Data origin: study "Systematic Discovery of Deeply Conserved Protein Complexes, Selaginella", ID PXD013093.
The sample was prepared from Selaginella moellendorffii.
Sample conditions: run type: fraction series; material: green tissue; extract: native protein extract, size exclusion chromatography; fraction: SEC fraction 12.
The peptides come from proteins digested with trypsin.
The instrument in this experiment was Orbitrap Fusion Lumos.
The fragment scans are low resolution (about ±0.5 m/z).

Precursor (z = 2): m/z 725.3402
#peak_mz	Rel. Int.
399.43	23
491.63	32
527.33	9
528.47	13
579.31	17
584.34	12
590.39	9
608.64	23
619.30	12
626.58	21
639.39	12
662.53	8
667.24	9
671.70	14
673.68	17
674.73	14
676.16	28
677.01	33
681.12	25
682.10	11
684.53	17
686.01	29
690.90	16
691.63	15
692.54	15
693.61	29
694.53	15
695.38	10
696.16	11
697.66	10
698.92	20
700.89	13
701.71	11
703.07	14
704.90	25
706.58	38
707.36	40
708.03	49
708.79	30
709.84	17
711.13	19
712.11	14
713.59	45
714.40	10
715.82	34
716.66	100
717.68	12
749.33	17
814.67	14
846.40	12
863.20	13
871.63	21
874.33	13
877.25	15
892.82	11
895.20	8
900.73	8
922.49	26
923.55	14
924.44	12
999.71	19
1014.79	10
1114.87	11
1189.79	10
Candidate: SFTDQGTSQVHSR - 98%
Modifications: none
Formula: C59H92N20O23
Calculated monoisotopic mass: 1448.6644 Da
Share of listed intensity explained: 22%
Precursor neutral mass: 1448.666 Da
Order not shown by the fragments: S1-D4, Q9-V10, H11-R13
Peak labels: [(399.43, "y3"), (579.31, "b5"), (626.58, "y5"), (713.59, "y6"), (714.40, "y6 iso1"), (716.66, "parent-H2O++"), (814.67, "y7"), (871.63, "y8"), (999.71, "y9")]